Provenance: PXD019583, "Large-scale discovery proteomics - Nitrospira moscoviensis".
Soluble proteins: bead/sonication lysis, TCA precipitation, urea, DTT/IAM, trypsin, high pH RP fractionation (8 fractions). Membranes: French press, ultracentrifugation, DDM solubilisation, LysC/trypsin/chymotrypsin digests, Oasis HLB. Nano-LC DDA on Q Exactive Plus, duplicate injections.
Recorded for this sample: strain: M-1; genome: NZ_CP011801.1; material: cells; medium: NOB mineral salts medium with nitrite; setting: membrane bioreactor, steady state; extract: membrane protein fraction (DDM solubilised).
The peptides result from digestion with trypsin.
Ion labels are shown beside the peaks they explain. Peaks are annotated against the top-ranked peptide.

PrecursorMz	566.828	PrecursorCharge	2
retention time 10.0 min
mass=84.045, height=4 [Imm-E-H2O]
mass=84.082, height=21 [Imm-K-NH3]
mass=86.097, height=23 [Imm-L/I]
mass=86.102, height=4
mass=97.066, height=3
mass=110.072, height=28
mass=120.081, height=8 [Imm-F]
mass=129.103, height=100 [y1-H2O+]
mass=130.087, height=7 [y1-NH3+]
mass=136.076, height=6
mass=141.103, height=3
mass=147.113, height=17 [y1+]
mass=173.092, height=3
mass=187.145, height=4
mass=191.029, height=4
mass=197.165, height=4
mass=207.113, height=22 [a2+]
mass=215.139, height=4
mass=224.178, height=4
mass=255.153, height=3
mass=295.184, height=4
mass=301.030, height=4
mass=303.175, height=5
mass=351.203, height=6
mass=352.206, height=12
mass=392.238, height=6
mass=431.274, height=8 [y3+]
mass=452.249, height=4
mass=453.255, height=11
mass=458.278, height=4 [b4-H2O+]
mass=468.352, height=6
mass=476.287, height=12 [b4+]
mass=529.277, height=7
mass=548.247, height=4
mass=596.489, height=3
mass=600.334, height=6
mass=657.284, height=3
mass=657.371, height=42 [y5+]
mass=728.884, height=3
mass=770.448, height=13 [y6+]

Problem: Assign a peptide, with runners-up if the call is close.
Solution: SFKLPEQRK (high)

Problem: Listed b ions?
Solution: b4.